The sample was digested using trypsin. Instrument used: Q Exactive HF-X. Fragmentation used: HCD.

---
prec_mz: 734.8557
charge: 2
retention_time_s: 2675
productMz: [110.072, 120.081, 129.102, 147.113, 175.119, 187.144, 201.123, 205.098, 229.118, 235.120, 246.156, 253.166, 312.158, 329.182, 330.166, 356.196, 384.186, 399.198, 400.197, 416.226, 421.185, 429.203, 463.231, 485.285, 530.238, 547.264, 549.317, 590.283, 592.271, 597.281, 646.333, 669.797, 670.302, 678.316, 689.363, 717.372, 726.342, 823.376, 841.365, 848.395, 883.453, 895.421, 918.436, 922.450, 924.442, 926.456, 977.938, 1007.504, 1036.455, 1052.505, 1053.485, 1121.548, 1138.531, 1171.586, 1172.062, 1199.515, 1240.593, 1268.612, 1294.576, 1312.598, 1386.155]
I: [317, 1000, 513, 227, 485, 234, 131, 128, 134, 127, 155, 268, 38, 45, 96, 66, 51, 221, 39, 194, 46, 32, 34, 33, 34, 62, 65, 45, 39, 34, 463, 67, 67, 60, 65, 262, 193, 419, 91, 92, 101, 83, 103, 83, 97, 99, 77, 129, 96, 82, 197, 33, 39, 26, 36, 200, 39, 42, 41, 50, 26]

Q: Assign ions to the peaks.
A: y(1) +R 175.119 | y(4) +PSG 416.226 | y(5) +M 547.264 | y(6) +V 646.333 | y(8) +SD 848.395 | y(10) +GM 1036.455 | y(11) +Y 1199.515 | y(12)^2+ +R 678.316 | b(7) 823.376 | b(8) +V 922.450 | b(9) +M 1053.485 | b(12) +PSG 1294.576 | y(4)-17 399.198 | y(5)-17 530.238 | y(12)-17^2+ 669.797 | b(2)-17 253.166 | parent-17^2+ 726.342 | y(12)-17^2+ isotope 670.302

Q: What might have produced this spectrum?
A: LRYGMSDVMPSGR, probability 0.99

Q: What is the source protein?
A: Pumilio homolog 1 (Pum1, Q80U78), residues 818 to 830.

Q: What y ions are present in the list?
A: y1, y4, y5, y6, y8, y10, y11 and y12.

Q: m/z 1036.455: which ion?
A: For m/z 1036.455, the assignment is y(10): the last 10 residues (GMSDVMPSGR), charge 1+.